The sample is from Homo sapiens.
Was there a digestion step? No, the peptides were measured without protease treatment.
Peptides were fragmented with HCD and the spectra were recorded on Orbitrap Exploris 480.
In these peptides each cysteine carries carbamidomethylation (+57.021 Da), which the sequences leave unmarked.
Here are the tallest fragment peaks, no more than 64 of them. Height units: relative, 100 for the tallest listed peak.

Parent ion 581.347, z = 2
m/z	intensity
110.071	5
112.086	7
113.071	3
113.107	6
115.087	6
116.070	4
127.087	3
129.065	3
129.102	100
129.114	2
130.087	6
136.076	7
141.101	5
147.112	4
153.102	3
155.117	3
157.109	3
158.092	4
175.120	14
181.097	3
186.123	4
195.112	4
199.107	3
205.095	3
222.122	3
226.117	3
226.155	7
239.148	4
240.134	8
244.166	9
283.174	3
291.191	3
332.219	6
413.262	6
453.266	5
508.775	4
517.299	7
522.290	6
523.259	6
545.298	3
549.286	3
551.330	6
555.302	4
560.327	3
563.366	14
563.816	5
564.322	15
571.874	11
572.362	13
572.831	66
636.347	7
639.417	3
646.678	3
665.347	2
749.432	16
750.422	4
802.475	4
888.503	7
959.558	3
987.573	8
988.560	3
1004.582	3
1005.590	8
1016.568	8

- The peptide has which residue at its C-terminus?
  The residue is arginine (R).

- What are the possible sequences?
  KQRLIYQGR
Chance of being right: 99%
Not ruled out: none in contention

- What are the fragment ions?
  112.09 [imm. R-NH3], 129.11 [imm. R], 136.08 [imm. Y], 157.11 [y1-H2O], 158.09 [y1-NH3], 175.12 [y1], 239.15 [b2-H2O], 240.13 [b2-NH3], 413.26 [b3], 453.27 [y7++], 517.30 [y8++], 523.26 [y4], 572.83 [precursor-NH3++], 636.35 [y5], 749.43 [y6], 888.50 [y7-NH3], 987.57 [b8], 1016.57 [y8-NH3]